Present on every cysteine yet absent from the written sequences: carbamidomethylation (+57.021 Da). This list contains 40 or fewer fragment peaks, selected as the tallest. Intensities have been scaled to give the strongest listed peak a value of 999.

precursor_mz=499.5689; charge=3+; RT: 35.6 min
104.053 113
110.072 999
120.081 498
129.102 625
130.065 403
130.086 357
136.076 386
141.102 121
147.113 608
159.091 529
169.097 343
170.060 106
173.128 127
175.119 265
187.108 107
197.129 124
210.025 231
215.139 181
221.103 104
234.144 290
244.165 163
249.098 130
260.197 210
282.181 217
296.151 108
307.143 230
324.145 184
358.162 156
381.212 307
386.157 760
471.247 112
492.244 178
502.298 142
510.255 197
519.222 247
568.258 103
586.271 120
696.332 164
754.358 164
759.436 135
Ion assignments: 147.113 = y1 +K; 234.144 = y2 +S; 381.212 = y3 +F; 510.255 = y4 +E; 696.332 = y5 +W; 249.098 = b2 +[-17.0265]-QH; 386.157 = b3 +H; 586.271 = b5 +LS; 129.102 = y1-H2O; 130.086 = y1-NH3; 492.244 = y4-H2O; 568.258 = b5-H2O; 221.103 = a2; 358.162 = a3; 110.072 = imm. H; 120.081 = imm. F; 159.091 = imm. W
Leading candidate: [-17.0265]-QHHLSTNWEFSK (confidence 0.99)
Modified residues: cyclisation to pyroglutamate on the N-terminus | Chemical formula: C68H93N19O20 | Monoisotopic mass: 1495.6844 Da | Precursor mass error: +0.3 ppm | Share of listed intensity explained: 58% | Order not shown by the fragments: Q1-H2, L4-S5, T6-N7

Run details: Species: Ovis aries. Conditions of this sample: strain: hair sheep. The peptides come from proteins digested with trypsin. The experiment used Q Exactive Plus as its mass spectrometer.